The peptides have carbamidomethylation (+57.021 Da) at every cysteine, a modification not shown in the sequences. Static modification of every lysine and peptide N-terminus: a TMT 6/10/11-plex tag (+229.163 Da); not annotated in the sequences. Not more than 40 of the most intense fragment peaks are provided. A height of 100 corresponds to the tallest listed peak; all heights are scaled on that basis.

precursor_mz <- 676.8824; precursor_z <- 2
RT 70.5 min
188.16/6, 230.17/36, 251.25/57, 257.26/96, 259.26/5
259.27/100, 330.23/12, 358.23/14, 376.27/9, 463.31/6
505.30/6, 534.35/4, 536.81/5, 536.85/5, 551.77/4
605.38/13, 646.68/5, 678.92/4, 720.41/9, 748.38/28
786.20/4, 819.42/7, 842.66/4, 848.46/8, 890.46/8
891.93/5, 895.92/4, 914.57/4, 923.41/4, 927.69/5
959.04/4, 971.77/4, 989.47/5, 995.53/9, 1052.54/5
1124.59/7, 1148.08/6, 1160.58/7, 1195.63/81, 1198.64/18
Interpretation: QFQDAASK
Estimated probability: 99%
Not ruled out: none close
Modified residues: only the fixed ones | Theoretical neutral mass: 1351.7502 Da | Intensity explained: 27% | From protein: TIR domain-containing protein (MGAL_10B090429, A0A8B6FZ68) | Location: 55-62 | Observed mass: 1351.750 Da | Order not shown by the fragments: none
Assigned peaks:
m/z 376.27: y1 +K
m/z 463.31: y2 +S
m/z 534.35: y3 +A
m/z 605.38: y4 +A
m/z 720.41: y5 +D
m/z 848.46: y6 +Q
m/z 995.53: y7 +F
m/z 358.23: b1 +Q
m/z 505.30: b2 +F
m/z 748.38: b4 +QD
m/z 819.42: b5 +A
m/z 890.46: b6 +A
m/z 330.23: a1
m/z 230.17: whole tag

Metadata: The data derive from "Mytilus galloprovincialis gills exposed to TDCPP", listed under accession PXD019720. The sample under study is from Mytilus galloprovincialis. Mediterranean mussels were exposed for 7 and 28 days to seawater (control), an acetone solvent control, or 10 µg/L of the flame retardant TDCPP, and their gill proteomes were compared. Gill protein pools from the six treatments were labelled with TMT 6-plex, with one pool per treatment in each of three multiplexed experiments. Each experiment was split into eight high-pH reversed-phase fractions. Recorded for this sample: run type: fraction series; material: gills; mixed conditions: control, solvent control (acetone) and TDCPP 10 µg/L at 7 and 28 days; extract: high pH reversed-phase peptide fraction; fraction: fraction 4. Protease used: trypsin. Acquired on LTQ Orbitrap Elite.